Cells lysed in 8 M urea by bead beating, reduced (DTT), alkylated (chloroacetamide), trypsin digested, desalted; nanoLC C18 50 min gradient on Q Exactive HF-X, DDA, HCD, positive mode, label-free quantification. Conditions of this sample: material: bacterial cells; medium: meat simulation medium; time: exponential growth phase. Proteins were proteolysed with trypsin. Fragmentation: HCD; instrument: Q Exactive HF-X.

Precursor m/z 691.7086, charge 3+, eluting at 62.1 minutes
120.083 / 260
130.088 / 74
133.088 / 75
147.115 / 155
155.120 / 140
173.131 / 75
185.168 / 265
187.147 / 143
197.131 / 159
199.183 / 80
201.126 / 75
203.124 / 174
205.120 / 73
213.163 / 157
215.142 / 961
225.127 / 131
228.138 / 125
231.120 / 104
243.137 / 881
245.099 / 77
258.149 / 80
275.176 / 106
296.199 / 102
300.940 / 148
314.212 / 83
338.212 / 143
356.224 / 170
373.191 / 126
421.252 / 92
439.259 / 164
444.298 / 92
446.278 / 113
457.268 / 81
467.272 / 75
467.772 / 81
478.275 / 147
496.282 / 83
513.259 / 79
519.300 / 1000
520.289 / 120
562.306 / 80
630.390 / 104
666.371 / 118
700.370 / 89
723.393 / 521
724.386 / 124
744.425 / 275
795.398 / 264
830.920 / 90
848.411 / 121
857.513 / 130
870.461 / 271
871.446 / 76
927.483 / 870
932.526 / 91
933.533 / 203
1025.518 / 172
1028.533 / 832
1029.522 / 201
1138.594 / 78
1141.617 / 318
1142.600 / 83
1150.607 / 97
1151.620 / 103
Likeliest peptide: VLTVAPM[Oxidation]LAEAIEAIQNHH, 0.70
Precursor neutral mass: 2072.104 Da
Fragment assignments: 185.168 a2 | 213.163 b2 | 296.199 b3-H2O | 314.212 b3 | 795.398 y14++ | 830.920 y15++ | 848.411 y7 | 871.446 y16-H2O++